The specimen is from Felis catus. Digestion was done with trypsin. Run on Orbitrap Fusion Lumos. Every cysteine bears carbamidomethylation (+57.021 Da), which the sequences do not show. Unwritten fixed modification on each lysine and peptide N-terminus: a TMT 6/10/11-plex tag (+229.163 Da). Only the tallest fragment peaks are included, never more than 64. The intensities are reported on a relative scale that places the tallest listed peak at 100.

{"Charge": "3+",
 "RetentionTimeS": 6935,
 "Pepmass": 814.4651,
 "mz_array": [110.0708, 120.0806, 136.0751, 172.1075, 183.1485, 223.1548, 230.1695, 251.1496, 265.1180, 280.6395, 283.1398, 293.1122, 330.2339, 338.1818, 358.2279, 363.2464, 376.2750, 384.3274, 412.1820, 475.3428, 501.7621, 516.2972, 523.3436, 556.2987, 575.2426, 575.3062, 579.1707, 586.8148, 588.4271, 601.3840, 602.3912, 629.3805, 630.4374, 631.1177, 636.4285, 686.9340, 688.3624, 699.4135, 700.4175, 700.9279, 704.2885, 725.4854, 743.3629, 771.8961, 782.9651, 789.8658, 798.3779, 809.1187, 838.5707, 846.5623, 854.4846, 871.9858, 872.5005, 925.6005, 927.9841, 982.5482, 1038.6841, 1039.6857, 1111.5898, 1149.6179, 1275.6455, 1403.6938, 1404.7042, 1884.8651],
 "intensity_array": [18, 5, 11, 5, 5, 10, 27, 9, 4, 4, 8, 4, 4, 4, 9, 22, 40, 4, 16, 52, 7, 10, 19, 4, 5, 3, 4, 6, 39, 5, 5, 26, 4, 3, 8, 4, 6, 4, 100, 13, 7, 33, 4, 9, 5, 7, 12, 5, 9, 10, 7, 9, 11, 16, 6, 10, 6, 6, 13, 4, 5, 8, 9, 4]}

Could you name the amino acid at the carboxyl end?
Lysine (K)

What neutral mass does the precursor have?
Result 2440.373 Da; calc: (m/z − 1.00728) × 3.

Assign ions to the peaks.
ion	m/z
y1 +K	376.2750
y2 +V	475.3428
y3 +I	588.4271
y4 +H	725.4854
y4^2+	363.2464
y5 +L	838.5707
y6 +S	925.6005
y7 +I	1038.6841
b1 +Q	358.2279
b3 +TG	516.2972
b4 +L	629.3805
b5 +A	700.4175
b7 +PG	854.4846
b8 +Q	982.5482
b9 +E	1111.5898
b11 +YE	1403.6938
a1	330.2339
a4	601.3840
int LH-CO	223.1548
int LH	251.1496
int EY-CO	265.1180
int PGQ	283.1398
int EY	293.1122
int SLH	338.1818
int PGQE	412.1820
int PGQEY	575.2426
int PGQEYE	704.2885
immonium H	110.0708
immonium Y	136.0751
cleaved tag	230.1695
y7 isotope	1039.6857
b11 isotope	1404.7042

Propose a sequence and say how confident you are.
QTGLAPGQEYEISLHIVK [99%]

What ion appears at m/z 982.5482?
For m/z 982.5482, the assignment is b8: the first 8 residues (QTGLAPGQ), charge 1+.

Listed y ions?
y1, y2, y3, y4, y5, y6 and y7.